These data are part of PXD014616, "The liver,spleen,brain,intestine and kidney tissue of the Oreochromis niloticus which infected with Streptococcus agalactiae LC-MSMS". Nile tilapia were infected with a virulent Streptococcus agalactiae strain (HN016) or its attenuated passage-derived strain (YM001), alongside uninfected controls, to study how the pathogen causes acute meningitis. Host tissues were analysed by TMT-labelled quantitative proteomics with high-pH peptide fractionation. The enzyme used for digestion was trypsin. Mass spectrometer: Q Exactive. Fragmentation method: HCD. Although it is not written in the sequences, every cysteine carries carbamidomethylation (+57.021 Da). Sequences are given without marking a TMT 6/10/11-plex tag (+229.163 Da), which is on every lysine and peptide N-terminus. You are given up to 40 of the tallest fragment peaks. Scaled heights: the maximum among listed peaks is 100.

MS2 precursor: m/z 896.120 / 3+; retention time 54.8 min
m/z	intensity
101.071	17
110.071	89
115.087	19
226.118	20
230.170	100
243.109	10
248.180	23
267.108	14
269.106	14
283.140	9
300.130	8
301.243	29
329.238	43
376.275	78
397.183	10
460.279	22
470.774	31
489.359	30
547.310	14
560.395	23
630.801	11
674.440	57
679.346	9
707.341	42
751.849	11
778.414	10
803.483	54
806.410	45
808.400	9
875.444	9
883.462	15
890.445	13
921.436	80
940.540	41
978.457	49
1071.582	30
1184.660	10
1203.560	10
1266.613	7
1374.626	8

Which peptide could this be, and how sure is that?
VMSCVN[Deamidated]GPQGNQLMHENALK
P(correct): 99%

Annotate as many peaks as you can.
230.170 -> whole tag, 110.071 -> immonium H, 921.436 -> b6, 376.275 -> y1, 674.440 -> y4, 803.483 -> y5, 978.457 -> b7, 806.410 -> b5, 329.238 -> b1, 707.341 -> b4, 940.540 -> y6, 470.774 -> y6++, 489.359 -> y2, 1071.582 -> y7, 301.243 -> a1, 560.395 -> y3, 460.279 -> b2, 226.118 -> int PQ, 101.071 -> immonium Q, 883.462 -> y14++, 269.106 -> int MH, 547.310 -> b3, 267.108 -> int HE, 890.445 -> prec-NH3+++, 1203.560 -> b9, 397.183 -> int PQGN, 778.414 -> a5, 243.109 -> int NQ, 1184.660 -> y8, 679.346 -> a4, 283.140 -> int GPQ, 1374.626 -> b11, 300.130 -> int QGN

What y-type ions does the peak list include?
y1, y2, y3, y4, y5, y6, y7, y8 and y14.

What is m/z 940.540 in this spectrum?
The peak at m/z 940.540 belongs to y6, i.e. the last 6 residues (HENALK), charge 1+.

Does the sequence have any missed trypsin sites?
No, none.